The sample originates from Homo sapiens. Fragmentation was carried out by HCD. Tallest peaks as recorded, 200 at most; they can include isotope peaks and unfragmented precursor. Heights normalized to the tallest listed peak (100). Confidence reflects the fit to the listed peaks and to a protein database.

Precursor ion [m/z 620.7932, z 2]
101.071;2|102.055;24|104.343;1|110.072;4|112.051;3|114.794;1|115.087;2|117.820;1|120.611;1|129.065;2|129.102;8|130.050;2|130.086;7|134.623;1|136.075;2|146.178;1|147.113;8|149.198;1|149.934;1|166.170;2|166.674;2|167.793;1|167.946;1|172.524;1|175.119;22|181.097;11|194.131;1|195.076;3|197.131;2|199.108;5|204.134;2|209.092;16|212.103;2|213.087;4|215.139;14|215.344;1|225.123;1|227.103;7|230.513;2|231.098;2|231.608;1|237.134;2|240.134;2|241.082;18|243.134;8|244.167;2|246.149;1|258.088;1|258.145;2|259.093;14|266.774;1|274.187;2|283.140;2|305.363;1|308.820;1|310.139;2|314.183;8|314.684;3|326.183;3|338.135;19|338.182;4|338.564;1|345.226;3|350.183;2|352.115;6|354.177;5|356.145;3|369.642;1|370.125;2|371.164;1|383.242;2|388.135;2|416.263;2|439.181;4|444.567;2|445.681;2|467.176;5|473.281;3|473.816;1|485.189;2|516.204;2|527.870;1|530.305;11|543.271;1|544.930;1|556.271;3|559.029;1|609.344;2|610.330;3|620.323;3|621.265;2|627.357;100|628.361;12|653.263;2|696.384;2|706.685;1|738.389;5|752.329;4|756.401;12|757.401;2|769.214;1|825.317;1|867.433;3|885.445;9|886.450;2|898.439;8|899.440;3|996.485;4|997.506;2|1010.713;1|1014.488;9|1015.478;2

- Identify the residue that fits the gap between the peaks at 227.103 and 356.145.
  Gap 129.042: glutamate (E), residue mass 129.043.

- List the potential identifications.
  EPEEEPGGAAVR (99%)

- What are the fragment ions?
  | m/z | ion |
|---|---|
| 101.071 | internal GA-CO |
| 102.055 | a1 |
| 129.065 | internal GA |
| 175.119 | y1 |
| 199.108 | a2 |
| 209.092 | b2-H2O |
| 212.103 | internal PGG |
| 227.103 | b2 |
| 231.098 | internal EE-CO |
| 241.082 | internal EE-H2O |
| 259.093 | internal EE |
| 274.187 | y2 |
| 283.140 | internal PGGA |
| 314.183 | y7++ |
| 314.684 | y7++ iso1 |
| 338.135 | b3-H2O |
| 345.226 | y3 |
| 354.177 | internal PGGAA |
| 356.145 | b3 |
| 370.125 | internal EEE-H2O |
| 388.135 | internal EEE |
| 416.263 | y4 |
| 467.176 | b4-H2O |
| 473.281 | y5 |
| 485.189 | b4 |
| 530.305 | y6 |
| 556.271 | y11++ |
| 610.330 | y7-NH3 |
| 627.357 | y7 |
| 628.361 | y7 iso1 |
| 738.389 | y8-H2O |
| 756.401 | y8 |
| 757.401 | y8 iso1 |
| 825.317 | b8 |
| 867.433 | y9-H2O |
| 885.445 | y9 |
| 886.450 | y9 iso1 |
| 996.485 | y10-H2O |
| 1014.488 | y10 |

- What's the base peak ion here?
  m/z 627.357 is due to y7, that is, the last 7 residues (PGGAAVR), charge 1+.

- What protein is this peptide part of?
  Diphosphoinositol polyphosphate phosphohydrolase 2 (NUDT4, Q9NZJ9), residues 54 to 65 (shared; other genes: 3).

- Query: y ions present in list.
  y1, y2, y3, y4, y5, y6, y7, y8, y9, y10 and y11.